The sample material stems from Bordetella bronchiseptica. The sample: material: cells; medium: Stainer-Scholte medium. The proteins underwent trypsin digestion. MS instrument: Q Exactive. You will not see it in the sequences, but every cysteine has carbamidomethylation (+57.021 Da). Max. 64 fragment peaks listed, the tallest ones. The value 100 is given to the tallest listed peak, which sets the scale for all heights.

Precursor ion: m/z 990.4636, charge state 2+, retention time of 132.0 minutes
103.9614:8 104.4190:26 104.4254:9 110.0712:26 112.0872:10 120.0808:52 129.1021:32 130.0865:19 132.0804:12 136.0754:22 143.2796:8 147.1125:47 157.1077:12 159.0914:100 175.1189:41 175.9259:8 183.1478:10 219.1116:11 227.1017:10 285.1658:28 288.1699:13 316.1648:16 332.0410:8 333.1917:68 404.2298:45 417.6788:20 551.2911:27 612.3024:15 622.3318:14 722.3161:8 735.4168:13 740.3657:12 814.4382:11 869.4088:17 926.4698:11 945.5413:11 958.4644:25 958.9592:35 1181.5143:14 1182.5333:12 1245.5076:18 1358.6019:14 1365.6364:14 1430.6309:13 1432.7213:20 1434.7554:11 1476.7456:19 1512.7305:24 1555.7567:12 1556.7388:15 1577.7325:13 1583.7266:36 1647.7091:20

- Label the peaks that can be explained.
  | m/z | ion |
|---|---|
| 147.1125 | y(1) |
| 333.1917 | y(2) |
| 404.2298 | y(3) |
| 551.2911 | y(4) |
| 622.3318 | y(5) |
| 735.4168 | y(6) |
| 285.1658 | b(2) |
| 612.3024 | b(5) |
| 740.3657 | b(6) |
| 869.4088 | b(7) |
| 1245.5076 | b(10) |
| 1358.6019 | b(11) |
| 129.1021 | y(1)-H2O |
| 130.0865 | y(1)-NH3 |
| 316.1648 | y(2)-NH3 |
| 1181.5143 | b(10)-CH4SO |
| 1365.6364 | b(12)-CH4SO |
| 958.4644 | prec-CH4SO^2 |
| 219.1116 | int. AF |
| 112.0872 | immonium R-NH3 |
| 120.0808 | immonium F |
| 159.0914 | immonium W |
| 958.9592 | prec-CH4SO^2 13C |

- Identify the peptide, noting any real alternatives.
  * RQPTEQEM[+15.9949]NDLAFAWK - high, 99%

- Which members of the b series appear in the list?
  b2, b5, b6, b7, b10 and b11.

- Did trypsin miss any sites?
  After R1; 1 in total.